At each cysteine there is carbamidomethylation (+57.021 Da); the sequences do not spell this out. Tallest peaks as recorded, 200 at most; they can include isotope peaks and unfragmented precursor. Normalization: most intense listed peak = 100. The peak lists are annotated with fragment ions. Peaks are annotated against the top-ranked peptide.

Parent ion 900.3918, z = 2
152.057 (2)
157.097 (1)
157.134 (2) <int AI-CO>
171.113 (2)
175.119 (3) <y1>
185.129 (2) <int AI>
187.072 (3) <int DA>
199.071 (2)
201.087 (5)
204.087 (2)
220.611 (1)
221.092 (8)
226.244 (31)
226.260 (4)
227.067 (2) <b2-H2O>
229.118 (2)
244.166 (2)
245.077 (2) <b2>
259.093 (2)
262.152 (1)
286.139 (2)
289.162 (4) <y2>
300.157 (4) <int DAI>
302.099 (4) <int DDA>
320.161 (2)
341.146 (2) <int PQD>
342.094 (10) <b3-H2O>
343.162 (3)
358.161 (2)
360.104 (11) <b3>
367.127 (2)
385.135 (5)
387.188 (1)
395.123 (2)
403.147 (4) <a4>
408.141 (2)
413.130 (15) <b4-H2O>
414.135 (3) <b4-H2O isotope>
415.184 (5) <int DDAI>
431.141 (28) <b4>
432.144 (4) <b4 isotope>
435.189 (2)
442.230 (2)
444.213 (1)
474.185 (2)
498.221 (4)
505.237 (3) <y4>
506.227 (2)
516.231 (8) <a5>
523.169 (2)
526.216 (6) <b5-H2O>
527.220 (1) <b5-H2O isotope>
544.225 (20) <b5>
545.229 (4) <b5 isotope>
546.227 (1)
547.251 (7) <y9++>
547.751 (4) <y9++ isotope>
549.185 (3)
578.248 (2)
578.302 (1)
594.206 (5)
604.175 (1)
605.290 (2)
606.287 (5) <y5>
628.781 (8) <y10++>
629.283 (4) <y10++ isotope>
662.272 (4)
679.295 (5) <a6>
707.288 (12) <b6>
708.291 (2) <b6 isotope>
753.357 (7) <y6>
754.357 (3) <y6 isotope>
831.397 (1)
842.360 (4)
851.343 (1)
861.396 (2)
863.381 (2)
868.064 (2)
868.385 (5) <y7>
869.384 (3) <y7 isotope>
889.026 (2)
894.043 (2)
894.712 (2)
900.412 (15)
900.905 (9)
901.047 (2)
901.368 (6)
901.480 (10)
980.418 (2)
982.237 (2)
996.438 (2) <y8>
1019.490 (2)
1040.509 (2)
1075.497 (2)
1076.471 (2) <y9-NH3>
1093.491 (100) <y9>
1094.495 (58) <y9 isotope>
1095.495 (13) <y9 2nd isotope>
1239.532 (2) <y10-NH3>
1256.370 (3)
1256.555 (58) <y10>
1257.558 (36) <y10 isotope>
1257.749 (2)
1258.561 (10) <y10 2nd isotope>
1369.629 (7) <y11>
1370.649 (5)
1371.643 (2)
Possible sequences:
1. EDDAIYPQDFTSENR (99%)
Chemical formula: C76H110N20O31; Calculated mass: 1798.7646 Da; Intensity explained: 71%; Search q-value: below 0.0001; Measured neutral mass: 1798.769 Da; Order not fixed by the main ion series: E1-D2, S12-E13

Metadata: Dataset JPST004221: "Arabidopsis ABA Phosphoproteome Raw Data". The sample under study is from Arabidopsis thaliana. Experimental condition: strain: Col-0; genotype: wild type; material: root; treatment: abscisic acid (ABA); dose: 50 µM; time: 0 min; extract: phosphopeptide enrichment (HAMMOC). The enzyme used for digestion was trypsin. Instrument and fragmentation method: Q Exactive, HCD.